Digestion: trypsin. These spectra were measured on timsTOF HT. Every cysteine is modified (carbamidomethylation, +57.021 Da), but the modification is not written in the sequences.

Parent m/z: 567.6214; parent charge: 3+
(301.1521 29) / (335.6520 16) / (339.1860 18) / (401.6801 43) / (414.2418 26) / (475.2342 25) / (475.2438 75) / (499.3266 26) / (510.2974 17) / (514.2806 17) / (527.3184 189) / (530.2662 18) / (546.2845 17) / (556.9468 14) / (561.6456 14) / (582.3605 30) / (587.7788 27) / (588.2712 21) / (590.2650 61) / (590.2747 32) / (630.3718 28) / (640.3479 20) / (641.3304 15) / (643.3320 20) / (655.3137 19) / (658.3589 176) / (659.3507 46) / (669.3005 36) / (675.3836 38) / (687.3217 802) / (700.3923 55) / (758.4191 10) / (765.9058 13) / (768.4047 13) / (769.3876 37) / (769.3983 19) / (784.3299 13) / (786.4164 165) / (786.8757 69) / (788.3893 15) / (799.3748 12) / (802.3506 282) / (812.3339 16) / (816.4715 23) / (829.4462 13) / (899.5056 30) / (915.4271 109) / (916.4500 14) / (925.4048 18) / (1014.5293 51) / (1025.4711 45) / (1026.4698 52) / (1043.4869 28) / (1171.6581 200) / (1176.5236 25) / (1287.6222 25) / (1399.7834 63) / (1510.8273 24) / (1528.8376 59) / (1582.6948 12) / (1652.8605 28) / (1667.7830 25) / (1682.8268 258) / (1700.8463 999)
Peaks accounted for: 475.2438 y3 | 590.2650 y4 | 687.3217 y5 | 802.3506 y6 | 401.6801 y6^2 | 915.4271 y7 | 1043.4869 y8 | 587.7788 y9^2 | 1287.6222 y10 | 786.8757 y13^2 | 301.1521 b3 | 414.2418 b4 | 527.3184 b5 | 658.3589 b6 | 786.4164 b7 | 899.5056 b8 | 1014.5293 b9 | 669.3005 y5-H2O | 335.6520 y5-NH3^2 | 784.3299 y6-H2O | 1025.4711 y8-H2O | 1026.4698 y8-NH3 | 510.2974 b5-NH3 | 640.3479 b6-H2O | 641.3304 b6-NH3 | 768.4047 b7-H2O | 769.3876 b7-NH3 | 499.3266 a5 | 758.4191 a7 | 1700.8463 prec
Candidates, best first:
#1 KGDLLMQIDPDHYR (prob. 99%)
Error: +4.2 ppm
Intensity explained: 74%
Cleavages seen: 10 of 13
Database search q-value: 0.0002
Observed mass: 1699.842 Da